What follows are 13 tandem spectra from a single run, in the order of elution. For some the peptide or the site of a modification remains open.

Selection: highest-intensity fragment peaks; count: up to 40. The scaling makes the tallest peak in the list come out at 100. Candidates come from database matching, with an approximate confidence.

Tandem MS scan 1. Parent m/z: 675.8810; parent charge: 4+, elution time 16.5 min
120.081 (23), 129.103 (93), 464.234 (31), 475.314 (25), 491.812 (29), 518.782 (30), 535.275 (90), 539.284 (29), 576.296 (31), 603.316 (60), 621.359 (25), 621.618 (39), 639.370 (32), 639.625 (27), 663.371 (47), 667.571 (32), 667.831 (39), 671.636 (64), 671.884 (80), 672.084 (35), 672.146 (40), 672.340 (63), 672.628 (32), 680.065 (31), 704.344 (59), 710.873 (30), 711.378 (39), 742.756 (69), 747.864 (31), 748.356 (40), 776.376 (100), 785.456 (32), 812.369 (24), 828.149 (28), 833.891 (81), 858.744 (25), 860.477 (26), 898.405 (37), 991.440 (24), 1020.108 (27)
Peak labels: no ion series assigned
Candidate: none found
Observed mass: 2699.495 Da

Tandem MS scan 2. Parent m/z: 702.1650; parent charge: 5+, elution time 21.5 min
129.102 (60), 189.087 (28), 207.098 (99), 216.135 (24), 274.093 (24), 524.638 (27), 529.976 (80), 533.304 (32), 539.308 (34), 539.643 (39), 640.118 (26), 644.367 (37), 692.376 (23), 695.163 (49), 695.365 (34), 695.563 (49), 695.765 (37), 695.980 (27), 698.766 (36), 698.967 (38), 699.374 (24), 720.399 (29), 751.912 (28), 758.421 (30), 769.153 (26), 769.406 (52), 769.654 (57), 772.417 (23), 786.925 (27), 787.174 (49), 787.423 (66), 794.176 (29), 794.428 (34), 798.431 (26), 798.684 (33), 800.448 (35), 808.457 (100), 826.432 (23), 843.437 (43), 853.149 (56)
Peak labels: no ion series assigned
Candidate: unassigned
Observed mass: 3505.789 Da

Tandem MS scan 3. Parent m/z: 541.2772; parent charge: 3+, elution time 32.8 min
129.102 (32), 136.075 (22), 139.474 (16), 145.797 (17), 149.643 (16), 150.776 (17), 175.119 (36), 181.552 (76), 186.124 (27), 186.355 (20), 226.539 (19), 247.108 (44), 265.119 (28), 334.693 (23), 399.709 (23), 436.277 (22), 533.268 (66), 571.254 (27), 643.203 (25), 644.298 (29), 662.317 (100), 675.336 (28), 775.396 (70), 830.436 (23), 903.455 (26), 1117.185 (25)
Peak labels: no ion series assigned
Candidate: no confident match
Observed mass: 1620.810 Da

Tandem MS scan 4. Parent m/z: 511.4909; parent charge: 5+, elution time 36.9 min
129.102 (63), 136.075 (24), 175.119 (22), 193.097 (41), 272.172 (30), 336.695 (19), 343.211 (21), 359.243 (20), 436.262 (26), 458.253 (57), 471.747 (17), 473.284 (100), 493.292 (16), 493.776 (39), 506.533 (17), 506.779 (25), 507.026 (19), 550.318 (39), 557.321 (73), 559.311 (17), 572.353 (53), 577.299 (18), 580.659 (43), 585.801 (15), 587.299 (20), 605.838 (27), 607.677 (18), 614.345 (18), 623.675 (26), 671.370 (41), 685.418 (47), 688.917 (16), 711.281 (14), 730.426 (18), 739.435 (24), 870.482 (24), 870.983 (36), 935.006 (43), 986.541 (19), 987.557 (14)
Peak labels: no ion series assigned
Candidate: no peptide assigned
Observed mass: 2552.418 Da

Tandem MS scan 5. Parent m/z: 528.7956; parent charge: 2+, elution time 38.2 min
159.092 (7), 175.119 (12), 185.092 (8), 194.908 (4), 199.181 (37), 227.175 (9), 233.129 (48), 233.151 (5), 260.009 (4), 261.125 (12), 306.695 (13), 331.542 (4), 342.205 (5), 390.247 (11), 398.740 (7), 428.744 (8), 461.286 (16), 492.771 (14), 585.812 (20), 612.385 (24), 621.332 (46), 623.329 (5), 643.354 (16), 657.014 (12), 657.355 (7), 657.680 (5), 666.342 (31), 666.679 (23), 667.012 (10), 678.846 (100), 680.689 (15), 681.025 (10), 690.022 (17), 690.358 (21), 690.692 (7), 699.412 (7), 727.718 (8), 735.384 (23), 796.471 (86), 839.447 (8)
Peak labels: no ion series assigned
Candidate: no peptide assigned
Observed mass: 1055.577 Da

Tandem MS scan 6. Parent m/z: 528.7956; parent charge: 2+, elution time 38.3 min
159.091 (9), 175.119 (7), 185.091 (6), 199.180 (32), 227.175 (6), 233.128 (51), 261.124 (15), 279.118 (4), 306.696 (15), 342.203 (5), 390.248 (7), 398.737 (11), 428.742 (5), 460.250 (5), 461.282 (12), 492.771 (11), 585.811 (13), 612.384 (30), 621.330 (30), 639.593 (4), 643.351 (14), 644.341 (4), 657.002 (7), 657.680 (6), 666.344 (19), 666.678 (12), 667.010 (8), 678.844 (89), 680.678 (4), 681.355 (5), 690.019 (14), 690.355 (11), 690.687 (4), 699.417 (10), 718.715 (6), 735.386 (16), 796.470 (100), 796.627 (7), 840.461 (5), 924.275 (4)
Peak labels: no ion series assigned
Candidate: unassigned
Observed mass: 1055.577 Da

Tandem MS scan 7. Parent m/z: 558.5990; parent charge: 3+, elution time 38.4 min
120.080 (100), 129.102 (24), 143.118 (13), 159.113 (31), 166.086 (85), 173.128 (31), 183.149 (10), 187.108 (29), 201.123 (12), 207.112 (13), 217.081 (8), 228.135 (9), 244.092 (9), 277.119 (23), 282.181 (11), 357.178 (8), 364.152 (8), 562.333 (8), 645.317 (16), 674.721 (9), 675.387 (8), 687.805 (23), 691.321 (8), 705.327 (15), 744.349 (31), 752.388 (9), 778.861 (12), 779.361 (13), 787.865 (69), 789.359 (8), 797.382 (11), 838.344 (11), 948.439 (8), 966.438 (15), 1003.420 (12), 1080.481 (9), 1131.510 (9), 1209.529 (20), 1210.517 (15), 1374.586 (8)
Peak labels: 120.080 [imm(F)], 166.086 [y1], 787.865 [y13²⁺], 744.349 [y12²⁺], 159.113 [a2], 173.128 [internal SI-CO], 187.108 [b2], 277.119 [y2-H2O], 687.805 [y11²⁺], 779.361 [y13-NH3²⁺], 778.861 [y13-H2O²⁺], 1003.420 [y8], 201.123 [internal SI], 282.181 [b3-H2O], 228.135 [internal IN], 244.092 [internal NE], 1131.510 [y9], 357.178 [internal INE], 217.081 [internal SE], 364.152 [y3-H2O], 1374.586 [y11]
Candidate: VSINEKC[+57.0215]GKEFSEF
ID confidence: high
Calculated mass: 1672.7767 Da
Observed mass: 1672.775 Da

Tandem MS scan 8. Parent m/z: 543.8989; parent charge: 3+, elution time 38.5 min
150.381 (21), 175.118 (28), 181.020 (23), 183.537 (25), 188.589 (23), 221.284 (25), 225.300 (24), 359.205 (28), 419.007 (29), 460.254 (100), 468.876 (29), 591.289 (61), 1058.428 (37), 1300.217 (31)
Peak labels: 1058.428 [b11], 175.118 [y1]
Candidate: MAAAEEEDGGPEGPNR
ID confidence: very low
Observed mass: 1628.675 Da

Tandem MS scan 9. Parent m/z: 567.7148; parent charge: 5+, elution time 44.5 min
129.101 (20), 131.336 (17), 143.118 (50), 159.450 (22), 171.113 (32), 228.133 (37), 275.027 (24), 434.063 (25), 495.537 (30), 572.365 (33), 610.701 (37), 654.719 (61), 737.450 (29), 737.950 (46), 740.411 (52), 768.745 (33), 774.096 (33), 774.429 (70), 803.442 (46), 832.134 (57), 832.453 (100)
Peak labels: no ion series assigned
Candidate: none found
Observed mass: 2833.538 Da

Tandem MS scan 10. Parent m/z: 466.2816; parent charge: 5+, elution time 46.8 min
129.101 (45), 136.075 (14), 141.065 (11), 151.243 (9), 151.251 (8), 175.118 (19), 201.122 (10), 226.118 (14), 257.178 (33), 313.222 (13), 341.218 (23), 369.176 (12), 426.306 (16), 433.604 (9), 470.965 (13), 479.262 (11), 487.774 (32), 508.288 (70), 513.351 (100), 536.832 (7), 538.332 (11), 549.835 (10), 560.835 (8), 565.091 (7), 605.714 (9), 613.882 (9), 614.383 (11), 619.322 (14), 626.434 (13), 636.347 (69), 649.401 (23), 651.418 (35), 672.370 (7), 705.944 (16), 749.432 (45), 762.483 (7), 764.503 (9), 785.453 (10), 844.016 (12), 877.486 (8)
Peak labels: no ion series assigned
Candidate: none found
Observed mass: 2326.372 Da

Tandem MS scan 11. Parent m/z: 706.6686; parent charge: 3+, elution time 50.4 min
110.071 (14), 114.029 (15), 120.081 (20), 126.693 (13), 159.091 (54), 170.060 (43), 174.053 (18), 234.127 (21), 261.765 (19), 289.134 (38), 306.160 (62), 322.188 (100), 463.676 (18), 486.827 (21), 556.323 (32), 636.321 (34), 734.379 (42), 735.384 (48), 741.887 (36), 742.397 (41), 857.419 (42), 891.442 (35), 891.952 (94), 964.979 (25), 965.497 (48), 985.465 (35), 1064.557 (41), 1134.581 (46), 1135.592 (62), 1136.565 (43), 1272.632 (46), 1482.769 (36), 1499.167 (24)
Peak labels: no ion series assigned
Candidate: not identified
Observed mass: 2116.984 Da

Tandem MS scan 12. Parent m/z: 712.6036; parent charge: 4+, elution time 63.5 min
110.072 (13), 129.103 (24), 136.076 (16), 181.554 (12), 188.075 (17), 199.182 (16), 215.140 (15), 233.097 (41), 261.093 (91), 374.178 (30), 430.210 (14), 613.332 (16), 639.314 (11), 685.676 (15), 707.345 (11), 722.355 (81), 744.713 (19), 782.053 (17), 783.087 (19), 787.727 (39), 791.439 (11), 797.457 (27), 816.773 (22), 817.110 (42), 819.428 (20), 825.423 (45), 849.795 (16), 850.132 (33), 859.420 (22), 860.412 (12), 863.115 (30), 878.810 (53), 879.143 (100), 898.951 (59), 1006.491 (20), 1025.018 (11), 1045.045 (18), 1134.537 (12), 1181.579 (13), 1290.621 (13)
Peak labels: no ion series assigned
Candidate: unknown
Observed mass: 2846.385 Da

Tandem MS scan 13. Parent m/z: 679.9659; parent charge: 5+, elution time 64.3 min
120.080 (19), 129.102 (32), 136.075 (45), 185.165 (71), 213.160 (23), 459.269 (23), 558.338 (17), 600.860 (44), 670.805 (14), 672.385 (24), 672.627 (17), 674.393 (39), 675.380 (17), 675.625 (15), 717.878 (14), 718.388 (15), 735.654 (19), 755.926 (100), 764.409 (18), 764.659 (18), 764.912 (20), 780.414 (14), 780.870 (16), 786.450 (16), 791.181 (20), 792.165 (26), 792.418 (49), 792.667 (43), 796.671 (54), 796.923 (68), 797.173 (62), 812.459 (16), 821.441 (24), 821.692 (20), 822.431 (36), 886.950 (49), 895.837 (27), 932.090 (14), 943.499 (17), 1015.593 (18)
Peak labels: no ion series assigned
Candidate: no peptide assigned
Observed mass: 3394.793 Da

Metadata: The specimen is from Homo sapiens. The study asks whether N-terminal cysteine proteins are acetylated by NatA or oxidised by the oxygen-sensing enzyme ADO. Here, FLAG-tagged JunB was immunoprecipitated from ADO knockout HAP1 cells treated with control siRNA or siRNA against NAA10 or NAA20, with two biological replicates each. The JunB N-terminal acetylation status was then determined by LC-MS/MS. Conditions of this sample: strain: HAP1; material: cells; genotype: ADO knockout, transfected with JUNB-FLAG plasmid; health: chronic myelogenous leukemia derived cell line; treatment: non-targeting control siRNA; dose: 25 nM siRNA; medium: IMDM; extract: JUNB-FLAG immunoprecipitation (Flag-Trap), Arg-C digest. Run on Orbitrap Eclipse, fragmented with HCD.